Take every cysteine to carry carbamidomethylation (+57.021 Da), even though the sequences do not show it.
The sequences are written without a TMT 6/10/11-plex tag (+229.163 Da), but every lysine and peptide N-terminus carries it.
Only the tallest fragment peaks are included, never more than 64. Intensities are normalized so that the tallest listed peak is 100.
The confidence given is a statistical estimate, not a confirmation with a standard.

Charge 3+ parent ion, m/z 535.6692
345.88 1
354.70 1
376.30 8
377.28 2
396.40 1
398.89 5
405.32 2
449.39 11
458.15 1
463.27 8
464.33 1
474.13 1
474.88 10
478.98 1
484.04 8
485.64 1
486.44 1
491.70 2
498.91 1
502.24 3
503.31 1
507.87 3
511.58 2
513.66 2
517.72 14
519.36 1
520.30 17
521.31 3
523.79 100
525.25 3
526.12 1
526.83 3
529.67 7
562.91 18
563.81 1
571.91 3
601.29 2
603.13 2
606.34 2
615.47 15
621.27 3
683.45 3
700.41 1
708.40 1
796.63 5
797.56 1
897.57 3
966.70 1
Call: LGLGLLTSTGSK, confident
Elemental formula: C66[13C]8H131N15[15N]2O21
Monoisotopic mass: 1603.9915 Da
Intensity explained: 43%
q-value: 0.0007
Protein match: Cytochrome P450 4V2 (Cyp4v2, A2RRT9)
Location: 131-142
Organism: Rattus norvegicus
Measured neutral mass: 1603.986 Da
Specificity: one end was not made by the enzyme
Order not shown by the fragments: L1-L5
Assigned peaks: 376.30 is y1; 463.27 is y2; 520.30 is y3; 621.27 is y4; 683.45 is b5; 796.63 is b6; 398.89 is b6++; 897.57 is b7; 449.39 is b7++; 571.91 is b10++; 615.47 is b11++; 502.24 is y3-H2O; 484.04 is b8-H2O++; 562.91 is b10-H2O++; 529.67 is precursor-H2O+++; 377.28 is y1 iso1; 464.33 is y2 iso1; 521.31 is y3 iso1; 797.56 is b6 iso1

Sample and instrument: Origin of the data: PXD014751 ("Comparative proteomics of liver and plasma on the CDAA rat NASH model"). The sample analysed here came from Rattus norvegicus. The sample: strain: Han Wistar (RjHan:WI); time: 12 weeks on diet; diet: CDAA and CSAA animals mixed in one TMT plex. Protease used: trypsin. Instrument = Orbitrap Fusion Lumos; fragmentation = CID. Fragment masses are of low resolution, good to about 0.5 m/z.